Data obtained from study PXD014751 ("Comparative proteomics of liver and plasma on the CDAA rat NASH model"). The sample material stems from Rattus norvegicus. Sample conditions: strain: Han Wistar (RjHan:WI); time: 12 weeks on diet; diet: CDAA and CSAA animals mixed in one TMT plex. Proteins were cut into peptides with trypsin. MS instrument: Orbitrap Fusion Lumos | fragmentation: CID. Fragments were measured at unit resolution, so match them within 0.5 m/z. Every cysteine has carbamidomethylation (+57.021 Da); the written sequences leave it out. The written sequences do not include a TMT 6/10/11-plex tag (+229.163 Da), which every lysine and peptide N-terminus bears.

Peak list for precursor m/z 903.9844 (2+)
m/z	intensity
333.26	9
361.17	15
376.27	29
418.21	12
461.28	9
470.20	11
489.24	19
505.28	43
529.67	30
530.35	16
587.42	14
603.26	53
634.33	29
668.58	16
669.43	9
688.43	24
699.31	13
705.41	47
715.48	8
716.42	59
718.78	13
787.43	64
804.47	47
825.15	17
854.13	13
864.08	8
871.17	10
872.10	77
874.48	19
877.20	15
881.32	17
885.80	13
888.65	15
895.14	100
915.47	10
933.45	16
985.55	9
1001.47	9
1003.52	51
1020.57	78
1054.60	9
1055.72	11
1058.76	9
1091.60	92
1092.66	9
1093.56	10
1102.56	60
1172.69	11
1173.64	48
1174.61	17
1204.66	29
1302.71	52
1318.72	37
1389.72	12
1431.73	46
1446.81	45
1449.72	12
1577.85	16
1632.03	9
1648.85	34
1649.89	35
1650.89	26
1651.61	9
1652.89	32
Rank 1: MGANIASEVAEEK, probability 99%
Theoretical neutral mass: 1805.9599 Da | Mass error: -3.1 ppm | Cleavages seen: 12 of 12 | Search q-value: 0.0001 | Measured neutral mass: 1805.954 Da | Termini: one end was not made by the enzyme | Residues the ladder does not order: none
Interpreted peaks: 333.26 (a1) | 361.17 (b1) | 376.27 (y1) | 418.21 (b2) | 461.28 (a3) | 489.24 (b3) | 505.28 (y2) | 603.26 (b4) | 634.33 (y3) | 688.43 (a5 or y4-NH3) | 699.31 (b5-NH3) | 705.41 (y4) | 716.42 (b5) | 787.43 (b6) | 804.47 (y5) | 874.48 (b7) | 895.14 (p-H2O++) | 915.47 (y6-H2O) | 933.45 (y6) | 985.55 (b8-H2O) | 1003.52 (b8) | 1020.57 (y7) | 1091.60 (y8) | 1092.66 (y8 isotope) | 1102.56 (b9) | 1173.64 (b10) | 1174.61 (b10 isotope) | 1204.66 (y9) | 1302.71 (b11) | 1318.72 (y10) | 1389.72 (y11) | 1431.73 (b12) | 1446.81 (y12)